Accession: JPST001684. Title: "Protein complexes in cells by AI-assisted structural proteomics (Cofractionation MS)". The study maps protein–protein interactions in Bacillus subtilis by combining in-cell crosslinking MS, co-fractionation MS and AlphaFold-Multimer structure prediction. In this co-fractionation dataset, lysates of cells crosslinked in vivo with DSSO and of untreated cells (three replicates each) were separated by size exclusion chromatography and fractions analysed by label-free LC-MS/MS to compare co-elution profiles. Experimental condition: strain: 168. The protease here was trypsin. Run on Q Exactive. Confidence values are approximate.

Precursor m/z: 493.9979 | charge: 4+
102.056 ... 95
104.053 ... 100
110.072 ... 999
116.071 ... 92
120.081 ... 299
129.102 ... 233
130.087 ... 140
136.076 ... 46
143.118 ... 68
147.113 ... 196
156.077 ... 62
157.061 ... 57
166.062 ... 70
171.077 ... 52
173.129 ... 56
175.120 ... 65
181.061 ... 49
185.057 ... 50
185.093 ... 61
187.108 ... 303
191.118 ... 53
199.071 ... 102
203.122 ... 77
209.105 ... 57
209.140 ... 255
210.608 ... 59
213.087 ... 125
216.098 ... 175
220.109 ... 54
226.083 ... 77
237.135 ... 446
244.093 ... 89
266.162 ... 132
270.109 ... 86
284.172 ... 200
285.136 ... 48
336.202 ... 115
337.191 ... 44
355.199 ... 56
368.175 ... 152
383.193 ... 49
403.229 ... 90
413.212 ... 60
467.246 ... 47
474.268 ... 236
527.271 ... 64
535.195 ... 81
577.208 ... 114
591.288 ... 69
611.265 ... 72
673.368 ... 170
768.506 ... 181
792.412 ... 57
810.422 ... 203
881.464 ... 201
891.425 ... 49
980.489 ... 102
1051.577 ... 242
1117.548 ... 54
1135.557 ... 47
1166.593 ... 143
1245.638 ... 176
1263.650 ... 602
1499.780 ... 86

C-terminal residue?
It is lysine (K).

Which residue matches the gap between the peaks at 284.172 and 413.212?
With a residue mass of 129.043, glutamate (E) matches the gap of 129.040.

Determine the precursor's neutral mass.
1971.962 Da, calculated as (m/z − 1.00728) × 4.

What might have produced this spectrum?
NEMVHVPDGIAHFLEHK
Match confidence: near certain
Other candidates: none

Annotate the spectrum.
102.056,imm E
104.053,imm M
110.072,imm H
120.081,imm F
129.102,y1-H2O+
130.087,y1-NH3+
147.113,y1+
185.093,PD-CO internal
209.105,AH internal
209.140,VH-CO internal
213.087,PD internal
216.098,a2+
226.083,b2-H2O+
237.135,VH internal
244.093,b2+
266.162,y2-H2O+
270.109,PDG internal
284.172,y2+
285.136,HF internal
336.202,VHV internal
337.191,y5++
368.175,MVH internal
383.193,PDGI internal
413.212,y3+
467.246,MVHV internal
591.288,PDGIAH internal
611.265,b5+
673.368,y5+
792.412,y6-H2O+
810.422,y6+
881.464,y7+
1051.577,y9+
1166.593,y10+
1245.638,y11-H2O+
1263.650,y11+
1499.780,y13+

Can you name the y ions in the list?
y1, y2, y3, y5, y6, y7, y9, y10, y11 and y13.

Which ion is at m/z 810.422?
The peak at m/z 810.422 comes from y6+, that is, the last 6 residues (HFLEHK), charge 1+.

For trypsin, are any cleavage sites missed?
Zero missed sites.

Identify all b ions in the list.
b2 and b5.